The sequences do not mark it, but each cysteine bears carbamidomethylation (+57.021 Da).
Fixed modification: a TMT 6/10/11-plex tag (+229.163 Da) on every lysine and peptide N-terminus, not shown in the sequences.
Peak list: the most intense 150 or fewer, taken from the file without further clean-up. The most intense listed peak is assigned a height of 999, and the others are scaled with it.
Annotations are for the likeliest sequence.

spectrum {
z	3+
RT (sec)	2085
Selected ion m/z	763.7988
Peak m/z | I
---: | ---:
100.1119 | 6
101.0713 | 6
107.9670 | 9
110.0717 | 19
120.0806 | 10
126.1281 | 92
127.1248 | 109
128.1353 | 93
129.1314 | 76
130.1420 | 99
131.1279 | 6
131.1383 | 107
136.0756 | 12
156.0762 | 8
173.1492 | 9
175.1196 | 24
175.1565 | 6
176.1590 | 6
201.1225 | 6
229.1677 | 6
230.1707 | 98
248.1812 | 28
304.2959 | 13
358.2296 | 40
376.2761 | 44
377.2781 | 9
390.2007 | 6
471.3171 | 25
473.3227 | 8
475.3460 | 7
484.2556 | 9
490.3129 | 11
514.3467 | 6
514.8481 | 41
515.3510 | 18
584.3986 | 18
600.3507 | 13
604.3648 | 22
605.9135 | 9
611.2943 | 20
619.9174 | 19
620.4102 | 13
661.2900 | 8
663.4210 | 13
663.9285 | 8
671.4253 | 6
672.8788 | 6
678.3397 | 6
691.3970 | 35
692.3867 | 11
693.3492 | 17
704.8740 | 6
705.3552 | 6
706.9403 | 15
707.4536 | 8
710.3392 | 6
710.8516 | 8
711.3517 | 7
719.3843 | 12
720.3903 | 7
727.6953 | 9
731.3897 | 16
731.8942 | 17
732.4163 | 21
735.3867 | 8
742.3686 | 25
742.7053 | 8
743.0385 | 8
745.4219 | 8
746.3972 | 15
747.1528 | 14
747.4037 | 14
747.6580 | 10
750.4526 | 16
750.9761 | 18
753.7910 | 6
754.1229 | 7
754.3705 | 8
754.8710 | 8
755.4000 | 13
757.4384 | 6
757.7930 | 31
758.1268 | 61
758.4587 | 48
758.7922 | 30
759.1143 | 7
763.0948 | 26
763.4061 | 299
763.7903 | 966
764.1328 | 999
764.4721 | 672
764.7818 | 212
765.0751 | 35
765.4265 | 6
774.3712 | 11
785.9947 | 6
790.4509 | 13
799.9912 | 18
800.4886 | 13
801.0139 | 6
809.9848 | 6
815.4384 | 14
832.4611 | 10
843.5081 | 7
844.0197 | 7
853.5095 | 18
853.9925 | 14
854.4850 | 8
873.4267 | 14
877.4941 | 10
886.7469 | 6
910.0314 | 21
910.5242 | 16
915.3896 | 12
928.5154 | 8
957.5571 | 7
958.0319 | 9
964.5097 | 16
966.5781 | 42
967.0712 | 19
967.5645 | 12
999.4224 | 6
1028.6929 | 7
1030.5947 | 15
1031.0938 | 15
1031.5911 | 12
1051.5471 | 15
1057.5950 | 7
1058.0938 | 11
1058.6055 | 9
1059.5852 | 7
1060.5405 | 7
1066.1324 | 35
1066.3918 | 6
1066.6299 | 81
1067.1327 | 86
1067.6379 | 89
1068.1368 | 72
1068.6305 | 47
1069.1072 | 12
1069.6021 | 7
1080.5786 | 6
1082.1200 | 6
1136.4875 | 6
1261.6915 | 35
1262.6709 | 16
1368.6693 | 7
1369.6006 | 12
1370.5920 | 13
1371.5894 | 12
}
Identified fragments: 376.2761 -> y(1), 490.3129 -> y(2), 604.3648 -> y(3), 691.3970 -> y(4), 790.4509 -> y(5), 877.4941 -> y(6), 964.5097 -> y(7), 1051.5471 -> y(8), 1261.6915 -> y(10), 809.9848 -> y(11)^2, 853.5095 -> y(12)^2, 910.0314 -> y(13)^2, 966.5781 -> y(14)^2, 358.2296 -> b(1), 471.3171 -> b(2), 584.3986 -> b(3), 671.4253 -> b(4), 1028.6929 -> b(5), 514.8481 -> b(5)^2, 619.9174 -> b(7)^2, 663.4210 -> b(8)^2, 706.9403 -> b(9)^2, 750.4526 -> b(10)^2, 799.9912 -> b(11)^2, 843.5081 -> b(12)^2, 957.5571 -> b(14)^2, 757.7930 -> precursor-H2O^3, 758.1268 -> precursor-NH3^3, 763.7903 -> precursor^3, 101.0713 -> imm(Q), 230.1707 -> whole tag, 126.1281 -> reporter, 127.1248 -> reporter, 128.1353 -> reporter, 129.1314 -> reporter, 130.1420 -> reporter, 131.1383 -> reporter, 377.2781 -> y(1) isotope, 515.3510 -> b(5)^2 isotope, 663.9285 -> b(8)^2 isotope, 758.4587 -> precursor-NH3^3 isotope, 758.7922 -> precursor-NH3^3 2nd isotope, 800.4886 -> b(11)^2 isotope, 967.0712 -> y(14)^2 isotope, 967.5645 -> y(14)^2 2nd isotope
Putative peptide: QLISKPLSSSVSNNK (almost certain, 99%)
Molecular formula: C92[13C]12H180N23[15N]3O30
Precursor mass error: +3.2 ppm
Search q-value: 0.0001

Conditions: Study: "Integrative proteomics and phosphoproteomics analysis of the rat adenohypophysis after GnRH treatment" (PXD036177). The origin of the sample is Rattus norvegicus. Sample details: material: adenohypophysis; multiplexed conditions: negative control and GnRH (gonadorelin) treated. The digesting enzyme was trypsin. Spectra were recorded on Q Exactive HF using HCD fragmentation.